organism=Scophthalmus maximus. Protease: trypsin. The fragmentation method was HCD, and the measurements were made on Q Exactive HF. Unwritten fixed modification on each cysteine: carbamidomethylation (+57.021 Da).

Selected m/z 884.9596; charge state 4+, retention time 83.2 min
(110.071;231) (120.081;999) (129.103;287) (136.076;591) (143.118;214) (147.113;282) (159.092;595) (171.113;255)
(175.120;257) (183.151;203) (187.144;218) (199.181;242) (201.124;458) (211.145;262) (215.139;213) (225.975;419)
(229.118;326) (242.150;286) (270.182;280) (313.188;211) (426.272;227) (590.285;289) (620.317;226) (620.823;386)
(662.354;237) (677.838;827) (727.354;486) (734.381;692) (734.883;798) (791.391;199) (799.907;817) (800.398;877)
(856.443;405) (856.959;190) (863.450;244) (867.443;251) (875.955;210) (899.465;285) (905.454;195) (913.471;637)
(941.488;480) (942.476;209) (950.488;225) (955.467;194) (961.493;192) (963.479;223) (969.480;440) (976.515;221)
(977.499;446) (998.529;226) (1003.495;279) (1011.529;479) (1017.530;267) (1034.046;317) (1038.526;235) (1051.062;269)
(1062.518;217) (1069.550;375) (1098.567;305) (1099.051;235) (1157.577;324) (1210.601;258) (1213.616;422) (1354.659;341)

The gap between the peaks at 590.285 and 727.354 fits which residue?
Subtraction gives 137.069, which matches the residue mass of histidine (H) (137.059).

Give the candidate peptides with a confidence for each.
  GIVWNTDLVETLELQNLMLN[Deamidated]GIQTIHSAEQR 0.85
  something unlisted 0.15

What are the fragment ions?
175.120 → y1
590.285 → y5
727.354 → y6
941.488 → y8
1069.550 → y9
620.317 → y11++
1354.659 → y12
677.838 → y12++
734.381 → y13++
799.907 → y14++
856.443 → y15++
913.471 → y16++
977.499 → y17++
1034.046 → y18++
1098.567 → y19++
171.113 → b2
270.182 → b3
899.465 → b8
998.529 → b9
791.391 → y14-NH3++
1210.601 → b11-H2O
143.118 → a2
187.144 → TL-CO internal
201.124 → DL-CO internal
215.139 → TL internal
229.118 → DL internal
242.150 → LQ internal
110.071 → immonium H
159.092 → immonium W
734.883 → y13++ iso1